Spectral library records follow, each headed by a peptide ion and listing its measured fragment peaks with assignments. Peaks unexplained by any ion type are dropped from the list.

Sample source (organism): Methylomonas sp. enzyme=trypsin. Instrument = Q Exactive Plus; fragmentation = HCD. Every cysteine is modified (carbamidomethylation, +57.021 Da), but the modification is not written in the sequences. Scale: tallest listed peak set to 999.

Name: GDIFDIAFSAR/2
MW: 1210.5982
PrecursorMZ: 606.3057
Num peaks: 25
120.081 999 imm. F
158.093 103 y1-NH3
173.056 121 b2
175.119 340 y1
201.123 130 int DI-CO
207.113 304 int FS-CO
219.113 117 int AF
229.118 71 int DI
233.165 122 int IF-CO
235.107 188 int FS
246.156 72 y2
258.145 96 a3
261.159 75 int IF
263.103 126 int FD
286.140 312 b3
300.156 93 int DIA
316.162 123 y3-NH3
333.188 178 y3
376.188 152 int DIF
463.232 96 y4-NH3
480.257 376 y4
551.294 803 y5
664.378 758 y6
779.404 890 y7
926.473 776 y8
Confidence: high